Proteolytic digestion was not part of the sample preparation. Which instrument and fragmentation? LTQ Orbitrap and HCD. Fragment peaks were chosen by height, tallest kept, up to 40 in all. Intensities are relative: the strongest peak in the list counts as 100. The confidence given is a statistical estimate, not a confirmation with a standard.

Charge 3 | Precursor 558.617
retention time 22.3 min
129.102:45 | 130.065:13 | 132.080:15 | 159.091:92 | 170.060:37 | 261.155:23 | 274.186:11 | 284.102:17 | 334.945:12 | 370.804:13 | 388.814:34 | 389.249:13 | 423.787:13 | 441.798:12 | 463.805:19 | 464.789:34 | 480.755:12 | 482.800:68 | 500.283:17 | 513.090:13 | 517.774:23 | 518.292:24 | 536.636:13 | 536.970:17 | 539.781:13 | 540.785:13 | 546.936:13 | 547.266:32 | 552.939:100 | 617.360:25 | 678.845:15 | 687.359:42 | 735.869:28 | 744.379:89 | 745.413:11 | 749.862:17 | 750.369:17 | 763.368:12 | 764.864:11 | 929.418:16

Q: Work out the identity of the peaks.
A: 261.155 (y2 +NK), 389.249 (y3 +K), 518.292 (y4 +E), 617.360 (y5 +V), 745.413 (y6 +Q), 687.359 (y11 2+), 744.379 (y12 2+ +N), 929.418 (b7), 129.102 (y1-H2O), 500.283 (y4-H2O), 678.845 (y11-NH3 2+), 735.869 (y12-NH3 2+), 284.102 (b2-NH3), 552.939 (precursor-NH3 3+), 159.091 (imm. W)

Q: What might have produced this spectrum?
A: WNQRQSEQVEKNK
How sure: secure
Could also be: none in contention

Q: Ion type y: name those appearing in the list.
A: y2, y3, y4, y5, y6, y11 and y12.

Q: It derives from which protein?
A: Clathrin light chain B (CLTB, P09497), residues 139 to 151.

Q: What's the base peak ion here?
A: The peak at m/z 552.939 is precursor-NH3 3+: the whole peptide after loss of ammonia.